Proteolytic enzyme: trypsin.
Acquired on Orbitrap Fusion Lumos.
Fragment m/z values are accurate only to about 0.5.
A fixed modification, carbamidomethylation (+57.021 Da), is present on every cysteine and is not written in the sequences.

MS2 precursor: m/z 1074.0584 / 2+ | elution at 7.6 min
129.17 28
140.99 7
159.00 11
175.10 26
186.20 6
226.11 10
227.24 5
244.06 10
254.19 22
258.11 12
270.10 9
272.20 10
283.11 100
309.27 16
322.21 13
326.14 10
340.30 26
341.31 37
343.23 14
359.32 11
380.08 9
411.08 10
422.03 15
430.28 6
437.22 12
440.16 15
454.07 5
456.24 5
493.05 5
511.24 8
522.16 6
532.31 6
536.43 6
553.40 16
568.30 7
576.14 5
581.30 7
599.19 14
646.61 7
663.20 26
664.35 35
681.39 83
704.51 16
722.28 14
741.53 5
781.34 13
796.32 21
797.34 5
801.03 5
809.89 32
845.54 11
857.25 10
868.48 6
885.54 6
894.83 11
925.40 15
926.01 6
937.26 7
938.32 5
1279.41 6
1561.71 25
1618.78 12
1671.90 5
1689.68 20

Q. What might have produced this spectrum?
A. ASLSVAGPGKPQEEDQPLPAR
Confidence in the match: 99%

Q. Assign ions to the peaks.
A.
ion	m/z
b2-H2O	140.99
b2	159.00
y1	175.10
a3	244.06
b3-H2O	254.19
b3	272.20
y3-NH3	326.14
b4-H2O	341.31
y3	343.23
b4	359.32
a5	430.28
b5-H2O	440.16
y4	456.24
b6-H2O	511.24
y5-NH3	536.43
y5	553.40
b7-H2O	568.30
y6-NH3	664.35
y6	681.39
y12++	704.51
b9-H2O	722.28
y14++	781.34
y7	796.32
y7 isotope	797.34
y15-H2O++	801.03
y15++	809.89
y16++	845.54
b10	868.48
y17++	894.83
y8	925.40
y11	1279.41
y14	1561.71
y15	1618.78
y16-H2O	1671.90
y16	1689.68

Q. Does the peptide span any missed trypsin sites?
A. No missed sites.

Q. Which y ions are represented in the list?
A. y1, y3, y4, y5, y6, y7, y8, y11, y12, y14, y15, y16 and y17.

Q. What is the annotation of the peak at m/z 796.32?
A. At m/z 796.32: y7, corresponding to the last 7 residues (DQPLPAR), charge 1+.

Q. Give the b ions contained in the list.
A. b2, b3, b4 and b10.